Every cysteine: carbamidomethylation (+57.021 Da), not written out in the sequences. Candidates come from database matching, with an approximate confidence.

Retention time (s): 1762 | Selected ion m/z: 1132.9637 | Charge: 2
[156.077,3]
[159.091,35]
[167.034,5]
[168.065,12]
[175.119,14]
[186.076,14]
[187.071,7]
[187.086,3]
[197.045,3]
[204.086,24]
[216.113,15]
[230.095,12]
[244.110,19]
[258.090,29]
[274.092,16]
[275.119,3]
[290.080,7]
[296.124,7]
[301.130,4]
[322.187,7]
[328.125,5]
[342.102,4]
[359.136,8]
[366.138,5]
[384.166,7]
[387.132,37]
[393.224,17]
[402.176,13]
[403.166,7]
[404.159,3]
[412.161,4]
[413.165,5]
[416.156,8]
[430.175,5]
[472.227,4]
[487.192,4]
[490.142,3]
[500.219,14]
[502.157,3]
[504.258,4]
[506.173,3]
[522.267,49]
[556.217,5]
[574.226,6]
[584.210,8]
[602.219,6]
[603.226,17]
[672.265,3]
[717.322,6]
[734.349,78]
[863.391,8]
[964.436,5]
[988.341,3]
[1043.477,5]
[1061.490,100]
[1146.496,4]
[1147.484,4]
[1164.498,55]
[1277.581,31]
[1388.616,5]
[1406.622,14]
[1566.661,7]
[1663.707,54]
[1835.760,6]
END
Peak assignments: 175.119 (y1 +R) | 322.187 (y2 +F) | 393.224 (y3 +A) | 522.267 (y4 +E) | 734.349 (y6 +PD) | 863.391 (y7 +E) | 964.436 (y8 +T) | 1061.490 (y9 +P) | 1835.760 (y15) | 187.071 (b2 +EG) | 430.175 (b4 +WG) | 504.258 (y4-H2O) | 717.322 (y6-NH3) | 1043.477 (y9-H2O) | 412.161 (b4-H2O) | 402.176 (a4) | 301.130 (int(GWG)) | 359.136 (int(WGD)) | 387.132 (int(PCE)) | 403.166 (int(CEL)) | 413.165 (int(PDEA)) | 416.156 (int(GWGD)) | 500.219 (int(PCEL)) | 502.157 (int(DPCE)) | 159.091 (immonium W)
Assignment: EGWGDPCELCPTEPDEAFR 99%
Mods: only the fixed ones | Elemental formula: C96H137N25O35S2 | Theoretical neutral mass: 2263.9150 Da | Matched intensity: 51% | Cleavages seen: 10 of 18 | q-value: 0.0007 | Protein: Fibrillin-1 (FBN1, P35555) | Protein positions: 2090-2108 | Taxon: Homo sapiens | Cleavage: one end was not made by the enzyme | Residues the ladder does not order: E1-G2, W3-G4, D5-C10, P14-D15

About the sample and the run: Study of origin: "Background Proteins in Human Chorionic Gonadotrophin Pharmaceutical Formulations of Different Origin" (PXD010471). Sample from Homo sapiens. Peptides were generated by digestion with trypsin. The spectra come from Q Exactive, and fragmentation was by HCD.